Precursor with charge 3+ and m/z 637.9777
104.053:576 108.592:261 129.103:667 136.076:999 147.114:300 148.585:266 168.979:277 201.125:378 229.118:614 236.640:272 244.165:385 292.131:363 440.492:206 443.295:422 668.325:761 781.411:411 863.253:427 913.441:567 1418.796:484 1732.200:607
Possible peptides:
- VEVRNEADSMIYQTEK (probable)
Molecular formula: C80H130N22O30S; Monoisotopic mass: 1910.9044 Da; Matched intensity: 61%; Backbone bonds with an ion: 5 of 15; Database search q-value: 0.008
Ion assignments: Imm-Y (136.08) | y5+ (668.33) | y1-H2O+ (129.10) | b2+ (229.12) | Imm-M (104.05) | b8+ (913.44) | y6+ (781.41) | a2+ (201.13) | int(YQ) (292.13) | y1+ (147.11)

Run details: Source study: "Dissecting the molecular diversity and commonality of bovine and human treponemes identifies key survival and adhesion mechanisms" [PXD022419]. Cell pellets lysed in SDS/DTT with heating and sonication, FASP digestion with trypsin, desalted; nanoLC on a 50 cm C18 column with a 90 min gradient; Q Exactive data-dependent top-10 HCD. Conditions of this sample: material: cell pellet. Digest: trypsin. Spectrometer: Q Exactive.